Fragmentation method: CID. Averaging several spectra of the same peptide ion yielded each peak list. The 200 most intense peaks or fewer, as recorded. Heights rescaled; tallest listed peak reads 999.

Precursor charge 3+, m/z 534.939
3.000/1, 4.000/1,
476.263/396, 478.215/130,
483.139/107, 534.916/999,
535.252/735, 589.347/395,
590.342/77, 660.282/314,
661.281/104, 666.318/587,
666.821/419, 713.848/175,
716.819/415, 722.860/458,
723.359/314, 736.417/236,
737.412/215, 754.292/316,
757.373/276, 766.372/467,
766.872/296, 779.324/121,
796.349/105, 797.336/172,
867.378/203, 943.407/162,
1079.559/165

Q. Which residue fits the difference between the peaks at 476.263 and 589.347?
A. They sit 113.084 apart, and that matches leucine or isoleucine (L/I) (residue mass 113.084).

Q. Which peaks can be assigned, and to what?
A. y_4+ = 476.263 | y_5+ +I = 589.347 | y_6+ +F = 736.417 | y_9+ +DDI = 1079.559 | y_11++ +N[Deamidated]H = 666.318 | y_12++ +L = 722.860 | y_13++ +S = 766.372 | b_7+ = 754.292 | b_8+ +I = 867.378 | y_12-H2O++ = 713.848 | y_13-H2O++ = 757.373 | int. N[Deamidated]HDD = 483.139 | y_5+ 13C = 590.342 | y_11++ 13C = 666.821 | y_12++ 13C = 723.359 | y_6+ 13C = 737.412 | y_13++ 13C = 766.872

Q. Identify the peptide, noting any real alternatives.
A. ASLN[Deamidated]HDDIFILDTK
Chance of being right: 0.99

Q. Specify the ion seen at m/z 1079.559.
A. The ion y_9+ gives the peak at m/z 1079.559; it corresponds to the last 9 residues (DDIFILDTK), charge 1+.